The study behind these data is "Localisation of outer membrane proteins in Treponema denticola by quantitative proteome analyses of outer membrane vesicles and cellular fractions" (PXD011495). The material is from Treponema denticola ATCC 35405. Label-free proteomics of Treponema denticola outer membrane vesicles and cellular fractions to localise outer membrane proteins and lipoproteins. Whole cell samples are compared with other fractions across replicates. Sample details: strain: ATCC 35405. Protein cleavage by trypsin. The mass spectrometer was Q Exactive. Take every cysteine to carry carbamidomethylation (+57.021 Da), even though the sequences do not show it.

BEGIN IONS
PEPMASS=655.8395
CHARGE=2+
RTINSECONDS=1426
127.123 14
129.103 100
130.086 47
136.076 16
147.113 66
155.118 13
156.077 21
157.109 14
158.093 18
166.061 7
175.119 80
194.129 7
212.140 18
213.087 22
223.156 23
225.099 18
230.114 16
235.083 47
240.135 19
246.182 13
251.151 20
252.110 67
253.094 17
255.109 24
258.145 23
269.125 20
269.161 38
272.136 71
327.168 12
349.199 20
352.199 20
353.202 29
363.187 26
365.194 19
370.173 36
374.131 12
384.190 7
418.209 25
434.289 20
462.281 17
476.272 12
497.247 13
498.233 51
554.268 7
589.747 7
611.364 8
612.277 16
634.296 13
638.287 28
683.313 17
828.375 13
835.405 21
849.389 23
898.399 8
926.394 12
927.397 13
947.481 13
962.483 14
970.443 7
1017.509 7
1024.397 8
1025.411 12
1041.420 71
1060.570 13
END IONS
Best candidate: [Delta:H(2)C(2)]-KGHISGNDLSEK (moderate)
Assignments: 147.113 = y1; 363.187 = y3; 476.272 = y4; 849.389 = y8; 962.483 = y9; 155.118 = b1; 212.140 = b2; 349.199 = b3; 462.281 = b4; 835.405 = b8; 418.209 = b8++; 129.103 = y1-H2O; 130.086 = y1-NH3; 258.145 = y2-H2O; 194.129 = b2-H2O; 1017.509 = b10-H2O; 127.123 = a1; 434.289 = a4; 374.131 = int(SGND)